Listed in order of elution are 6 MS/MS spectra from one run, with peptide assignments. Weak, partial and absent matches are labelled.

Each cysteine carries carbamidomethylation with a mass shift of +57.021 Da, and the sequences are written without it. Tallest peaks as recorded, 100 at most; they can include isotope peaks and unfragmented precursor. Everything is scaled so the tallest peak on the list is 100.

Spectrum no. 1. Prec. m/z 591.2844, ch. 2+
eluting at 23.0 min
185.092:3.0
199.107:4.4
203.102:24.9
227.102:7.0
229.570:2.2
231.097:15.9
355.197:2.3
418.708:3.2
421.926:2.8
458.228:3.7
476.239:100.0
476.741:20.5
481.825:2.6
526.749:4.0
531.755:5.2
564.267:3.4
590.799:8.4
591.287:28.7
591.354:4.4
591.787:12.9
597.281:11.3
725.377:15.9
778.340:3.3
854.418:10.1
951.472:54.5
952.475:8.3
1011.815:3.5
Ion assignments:
y7^2: 476.239
y7: 951.472
parent^2: 591.287
a2: 203.102
y7^2+i: 476.741
b2: 231.097
y5: 725.377
parent^2+i: 591.787
y4: 597.281
y6: 854.418
y7+i: 952.475
internal EP: 227.102
y8-H2O^2: 531.755
internal EP-CO: 199.107
y6-H2O^2: 418.708
internal PEK: 355.197
Match: TEPEKCVYR
P(correct): 0.99
Modified residues: only the fixed ones; Calculated mass: 1180.5547 Da; Source protein: Glucosidase 2 subunit beta (CTHT_0046400, G0S9M2)

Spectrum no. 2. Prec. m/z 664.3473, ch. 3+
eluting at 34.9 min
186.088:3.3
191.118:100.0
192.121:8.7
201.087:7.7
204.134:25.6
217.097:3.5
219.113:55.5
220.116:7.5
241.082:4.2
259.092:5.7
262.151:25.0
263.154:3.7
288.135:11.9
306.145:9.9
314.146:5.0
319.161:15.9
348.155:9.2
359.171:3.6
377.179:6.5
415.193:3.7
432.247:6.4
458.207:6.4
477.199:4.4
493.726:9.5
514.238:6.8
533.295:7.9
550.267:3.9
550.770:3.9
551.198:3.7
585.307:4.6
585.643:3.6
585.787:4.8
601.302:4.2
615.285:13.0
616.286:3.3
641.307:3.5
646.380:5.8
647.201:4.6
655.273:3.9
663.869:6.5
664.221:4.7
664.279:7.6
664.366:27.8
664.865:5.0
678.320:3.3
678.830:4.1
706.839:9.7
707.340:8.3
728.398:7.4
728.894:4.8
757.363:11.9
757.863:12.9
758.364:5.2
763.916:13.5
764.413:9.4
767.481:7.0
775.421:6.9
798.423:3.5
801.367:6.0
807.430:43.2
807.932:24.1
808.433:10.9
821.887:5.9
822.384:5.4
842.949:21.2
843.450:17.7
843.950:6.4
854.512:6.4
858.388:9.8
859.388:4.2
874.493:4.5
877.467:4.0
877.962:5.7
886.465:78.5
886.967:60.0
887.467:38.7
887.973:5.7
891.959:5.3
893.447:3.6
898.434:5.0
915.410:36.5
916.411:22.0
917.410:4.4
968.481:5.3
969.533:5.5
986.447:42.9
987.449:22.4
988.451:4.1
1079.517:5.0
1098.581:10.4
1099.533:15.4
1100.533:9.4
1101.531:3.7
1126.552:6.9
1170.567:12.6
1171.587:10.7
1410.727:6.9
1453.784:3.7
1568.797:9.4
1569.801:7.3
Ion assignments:
a2: 191.118
y17^2: 886.465
y17^2+i: 886.967
b2: 219.113
y15^2: 807.430
y17^2+2i: 887.467
y2: 204.134
y15^2+i: 807.932
y16^2: 842.949
y16^2+i: 843.450
y3: 319.161
y14^2: 763.916
b3-H2O: 288.135
y15^2+2i: 808.433
b3: 306.145
y14^2+i: 764.413
a2+i: 192.121
y5: 533.295
internal AE: 201.087
b2+i: 220.116
y13^2: 728.398
y7: 775.421
b4: 377.179
y4: 432.247
y16^2+2i: 843.950
y6: 646.380
y17^2+3i: 887.973
y17-NH3^2: 877.962
y13^2+i: 728.894
y8: 874.493
y17-H2O^2: 877.467
b11-NH3^2: 550.267
b11-NH3^2+i: 550.770
b4-H2O: 359.171
y15-H2O^2: 798.423
Match: AFSASAQRPAEVELTIDGK isolated at M+1
P(correct): 0.99
Modified residues: none; Calculated mass: 1989.0167 Da; Source protein: NADH-ubiquinone oxidoreductase 78 kDa subunit, mitochondrial (CTHT_0005960, G0RYA1)

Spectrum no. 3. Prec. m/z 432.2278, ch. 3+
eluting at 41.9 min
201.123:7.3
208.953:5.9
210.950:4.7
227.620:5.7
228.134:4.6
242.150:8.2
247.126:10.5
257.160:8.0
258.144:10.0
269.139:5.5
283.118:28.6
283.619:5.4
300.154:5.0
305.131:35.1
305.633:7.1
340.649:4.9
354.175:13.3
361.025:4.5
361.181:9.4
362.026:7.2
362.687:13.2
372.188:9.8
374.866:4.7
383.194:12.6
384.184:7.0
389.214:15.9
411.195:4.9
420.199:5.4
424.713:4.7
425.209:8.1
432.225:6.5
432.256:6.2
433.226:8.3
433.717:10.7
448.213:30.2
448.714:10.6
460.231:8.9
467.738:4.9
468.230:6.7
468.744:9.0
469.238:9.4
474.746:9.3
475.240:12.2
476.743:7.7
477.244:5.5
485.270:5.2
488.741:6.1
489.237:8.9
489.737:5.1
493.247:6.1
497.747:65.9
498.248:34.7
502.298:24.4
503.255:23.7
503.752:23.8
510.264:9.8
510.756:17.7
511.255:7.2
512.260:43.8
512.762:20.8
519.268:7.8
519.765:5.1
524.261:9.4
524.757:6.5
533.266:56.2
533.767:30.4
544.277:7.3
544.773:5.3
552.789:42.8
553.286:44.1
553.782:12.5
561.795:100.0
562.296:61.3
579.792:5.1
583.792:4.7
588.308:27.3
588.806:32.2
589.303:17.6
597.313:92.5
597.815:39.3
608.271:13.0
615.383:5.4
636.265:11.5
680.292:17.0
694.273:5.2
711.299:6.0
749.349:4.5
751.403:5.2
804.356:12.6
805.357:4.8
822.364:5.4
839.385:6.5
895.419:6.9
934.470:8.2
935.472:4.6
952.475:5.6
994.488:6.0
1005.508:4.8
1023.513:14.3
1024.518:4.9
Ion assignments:
y10^2: 561.795
y11^2: 597.313
y10^2+i: 562.296
y10-NH3^2: 553.286
y9^2: 512.260
y10-H2O^2: 552.789
y11^2+i: 597.815
y11-NH3^2: 588.806
y11-H2O^2: 588.308
y4: 502.298
y9-NH3^2: 503.752
y9-H2O^2: 503.255
y9^2+i: 512.762
y11-NH3^2+i: 589.303
b7: 680.292
y3: 389.214
y9: 1023.513
y10-NH3^2+i: 553.782
y2-NH3: 258.144
y3-NH3: 372.188
y8-H2O: 934.470
internal AVA: 242.150
y2-H2O: 257.160
y8^2: 476.743
y8-NH3^2: 468.230
parent^3: 432.225
y7: 839.385
y8: 952.475
y8^2+i: 477.244
y7^2: 420.199
y5: 615.383
y7-NH3: 822.364
y4-NH3: 485.270
y7-H2O^2: 411.195
y9+i: 1024.518
y8-H2O^2: 467.738
y9-H2O: 1005.508
y10^3: 374.866
y8-H2O+i: 935.472
internal LN: 228.134
Match: TAVALDAILNQK and a calcium ion in place of two protons (+37.947 Da), position not fixed by the fragments
P(correct): 0.90
Source protein: ATP synthase subunit alpha (CTHT_0073120, G0SHR7)

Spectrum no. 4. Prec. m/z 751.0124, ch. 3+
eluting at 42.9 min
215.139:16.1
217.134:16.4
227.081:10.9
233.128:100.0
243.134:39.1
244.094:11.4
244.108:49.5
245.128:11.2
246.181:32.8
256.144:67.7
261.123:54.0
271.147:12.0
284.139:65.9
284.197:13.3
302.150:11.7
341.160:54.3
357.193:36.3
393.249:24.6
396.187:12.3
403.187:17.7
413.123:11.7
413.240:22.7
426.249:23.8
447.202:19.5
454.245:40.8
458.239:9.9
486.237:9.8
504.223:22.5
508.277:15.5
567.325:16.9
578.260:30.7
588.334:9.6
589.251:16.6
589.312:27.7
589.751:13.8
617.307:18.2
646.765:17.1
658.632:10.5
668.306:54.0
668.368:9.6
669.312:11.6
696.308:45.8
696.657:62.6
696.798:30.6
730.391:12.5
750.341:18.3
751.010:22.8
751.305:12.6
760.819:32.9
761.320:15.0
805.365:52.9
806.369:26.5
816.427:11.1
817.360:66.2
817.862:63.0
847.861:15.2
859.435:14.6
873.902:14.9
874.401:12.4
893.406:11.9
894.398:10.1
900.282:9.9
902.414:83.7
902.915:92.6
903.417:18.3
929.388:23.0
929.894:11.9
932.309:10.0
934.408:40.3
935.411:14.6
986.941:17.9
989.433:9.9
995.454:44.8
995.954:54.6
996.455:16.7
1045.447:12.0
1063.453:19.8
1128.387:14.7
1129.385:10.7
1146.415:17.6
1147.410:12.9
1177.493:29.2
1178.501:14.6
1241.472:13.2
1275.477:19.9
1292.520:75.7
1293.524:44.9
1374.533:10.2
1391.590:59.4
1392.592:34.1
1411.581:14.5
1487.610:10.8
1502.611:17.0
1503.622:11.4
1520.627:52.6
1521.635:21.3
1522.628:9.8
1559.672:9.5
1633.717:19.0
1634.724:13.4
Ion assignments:
a2: 233.128
y15^2+i: 902.915
y15^2: 902.414
y10: 1292.520
internal PW-CO: 256.144
y13^2: 817.360
internal PW: 284.139
y13^2+i: 817.862
y11: 1391.590
y16^2+i: 995.954
internal PWG: 341.160
b2: 261.123
y5: 668.306
y6: 805.365
y12: 1520.627
internal WG: 244.108
y10+i: 1293.524
y16^2: 995.454
internal PWGI: 454.245
y7: 934.408
internal IE: 243.134
internal WGI: 357.193
y11+i: 1392.592
y12^2: 760.819
y2: 246.181
y9: 1177.493
a5: 589.312
y6+i: 806.369
y3: 393.249
b15^2: 929.388
internal GIIE: 413.240
b4: 504.223
y12+i: 1521.635
y8: 1063.453
b3: 447.202
y13: 1633.717
y15^2+2i: 903.417
b5: 617.307
y16-NH3^2: 986.941
y6^2: 403.187
y10^2: 646.765
y12-H2O: 1502.611
internal PWGII: 567.325
y16^2+2i: 996.455
y9^2: 589.251
internal IE-CO: 215.139
y4: 508.277
y12^2+i: 761.320
y14^2: 873.902
b7: 859.435
y7+i: 935.411
y9+i: 1178.501
y9^2+i: 589.751
y13+i: 1634.724
internal GII: 284.197
b6: 730.391
y14^2+i: 874.401
y8-H2O: 1045.447
y15-H2O^2: 893.406
b15^2+i: 929.894
internal HCD: 413.123
y5+i: 669.312
y12-H2O+i: 1503.622
internal NE: 244.094
y12+2i: 1522.628
Match: YPWGIIEVDNEEHCDFVK isolated at M+1
P(correct): 0.99
Modified residues: only the fixed ones; Calculated mass: 2249.0099 Da; Source protein: Septin-like protein (CTHT_0032480, G0S572)

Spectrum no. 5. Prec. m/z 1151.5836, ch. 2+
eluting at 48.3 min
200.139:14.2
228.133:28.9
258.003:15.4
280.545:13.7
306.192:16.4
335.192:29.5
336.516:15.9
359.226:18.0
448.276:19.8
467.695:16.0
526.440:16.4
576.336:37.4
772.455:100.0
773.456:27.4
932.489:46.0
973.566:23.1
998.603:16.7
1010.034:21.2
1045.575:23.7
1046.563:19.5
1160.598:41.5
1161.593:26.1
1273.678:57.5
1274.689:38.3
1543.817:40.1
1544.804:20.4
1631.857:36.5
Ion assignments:
y8: 772.455
y12: 1273.678
y9: 932.489
y11: 1160.598
y15: 1543.817
y12+i: 1274.689
y6: 576.336
y3: 335.192
b2: 228.133
y8+i: 773.456
y11+i: 1161.593
y10: 1045.575
y4: 448.276
a2: 200.139
Match: NLDSELSGNVIDLCPVGALTSK
P(correct): 0.90
Modified residues: only the fixed ones; Calculated mass: 2301.1522 Da; Source protein: NADH-ubiquinone oxidoreductase 78 kDa subunit, mitochondrial (CTHT_0005960, G0RYA1)

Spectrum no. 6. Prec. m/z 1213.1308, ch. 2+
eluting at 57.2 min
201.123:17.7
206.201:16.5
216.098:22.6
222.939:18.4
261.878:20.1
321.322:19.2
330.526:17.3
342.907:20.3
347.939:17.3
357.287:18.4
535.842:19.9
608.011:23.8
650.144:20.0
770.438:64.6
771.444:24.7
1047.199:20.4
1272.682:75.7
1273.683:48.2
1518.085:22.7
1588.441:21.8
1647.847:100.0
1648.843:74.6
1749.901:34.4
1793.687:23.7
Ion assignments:
y14: 1647.847
y11: 1272.682
y14+i: 1648.843
y7: 770.438
y11+i: 1273.683
y7+i: 771.444
internal SQ: 216.098
b2: 201.123
Match: SLSQFLTPFMPLEYPLQTSPK isolated at M+1
P(correct): 0.60

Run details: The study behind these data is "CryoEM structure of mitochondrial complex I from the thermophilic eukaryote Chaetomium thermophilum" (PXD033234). The sample material stems from Thermochaetoides thermophila. Sample conditions: material: purified mitochondrial complex I. For digestion, trypsin was used. Fragmentation: HCD; instrument: Orbitrap Fusion Lumos.